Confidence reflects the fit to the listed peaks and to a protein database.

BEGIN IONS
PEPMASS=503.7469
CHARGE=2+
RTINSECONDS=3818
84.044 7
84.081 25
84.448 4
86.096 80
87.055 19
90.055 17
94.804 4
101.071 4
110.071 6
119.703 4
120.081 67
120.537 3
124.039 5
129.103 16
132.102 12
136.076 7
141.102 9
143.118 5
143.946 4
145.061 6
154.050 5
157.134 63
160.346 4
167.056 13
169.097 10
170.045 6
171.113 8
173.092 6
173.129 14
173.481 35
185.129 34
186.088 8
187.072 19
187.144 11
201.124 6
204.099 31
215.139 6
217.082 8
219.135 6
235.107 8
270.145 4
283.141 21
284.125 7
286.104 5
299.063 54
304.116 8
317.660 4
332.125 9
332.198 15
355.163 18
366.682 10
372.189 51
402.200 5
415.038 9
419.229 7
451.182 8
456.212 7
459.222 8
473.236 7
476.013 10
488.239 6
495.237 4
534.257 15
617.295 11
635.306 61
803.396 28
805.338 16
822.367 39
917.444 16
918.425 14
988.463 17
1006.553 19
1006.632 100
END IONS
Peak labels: Imm-L/I (86.096) | Imm-N (87.055) | y1 (90.055) | Imm-F (120.081) | internal-PA-CO (141.102) | a2 (157.134) | internal-PA (169.097) | b2 (185.129) | y2-H2O (186.088) | y2-NH3 (187.072) | y2 (204.099) | internal-DT (217.082) | internal-FS (235.107) | internal-TPA (270.145) | internal-PAN (283.141) | internal-SDT-H2O (286.104) | internal-SDT (304.116) | b3 (332.198) | y4-NH3 (355.163) | y4 (372.189) | b4 (419.229) | internal-FSDT (451.182) | y5-NH3 (456.212) | y5 (473.236) | precursor-NH3²⁺ (495.237) | b5 (534.257) | b6-H2O (617.295) | b6 (635.306) | b8 (803.396) | y8-NH3 (805.338) | y8 (822.367) | b9 (917.444) | y9-NH3 (918.425)
ID: ALFSDTPANA
ID confidence: 0.99
Other candidates: none
Chemical formula: C44H67N11O16
Error: +2.5 ppm
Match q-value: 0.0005
From protein: Zinc finger protein ZXDC (ZXDC, Q2QGD7)
Protein's organism: Homo sapiens
Precursor neutral mass: 1005.479 Da
Order not shown by the fragments: A1-L2, P7-A8

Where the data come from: Sampled organism(s): Homo sapiens. Experimental condition: run type: fraction series; strain: SK-N-MC expressing HLA-A*02:01; material: cells; health: Ewing sarcoma; treatment: untreated; extract: HLA class I peptides (bb7.2 immunoprecipitation); fraction: 8. The peptides under study were measured in the absence of a protease digestion step. Which instrument? Orbitrap Fusion.